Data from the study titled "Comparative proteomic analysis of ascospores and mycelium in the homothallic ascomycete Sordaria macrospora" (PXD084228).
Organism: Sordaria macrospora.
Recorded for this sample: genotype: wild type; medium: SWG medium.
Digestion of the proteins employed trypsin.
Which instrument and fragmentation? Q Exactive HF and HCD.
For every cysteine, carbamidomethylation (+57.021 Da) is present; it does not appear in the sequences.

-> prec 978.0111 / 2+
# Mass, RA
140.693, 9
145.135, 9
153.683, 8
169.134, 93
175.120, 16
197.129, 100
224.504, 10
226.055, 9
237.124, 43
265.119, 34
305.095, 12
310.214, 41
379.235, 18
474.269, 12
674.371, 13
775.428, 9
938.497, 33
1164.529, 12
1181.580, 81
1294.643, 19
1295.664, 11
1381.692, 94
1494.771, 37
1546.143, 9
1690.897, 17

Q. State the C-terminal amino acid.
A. That is arginine (R).

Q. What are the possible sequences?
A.
1) TYPVISINEYTTVVAER (firm)

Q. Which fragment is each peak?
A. 197.129 (PV internal); 1381.692 (y12); 169.134 (PV-CO internal); 1181.580 (y10); 237.124 (a2); 310.214 (PVI internal); 1494.771 (y13); 265.119 (b2); 938.497 (y8); 1294.643 (y11); 1690.897 (y15); 175.120 (y1); 674.371 (y6); 474.269 (y4); 775.428 (y7)

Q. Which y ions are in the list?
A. y1, y4, y6, y7, y8, y10, y11, y12, y13 and y15.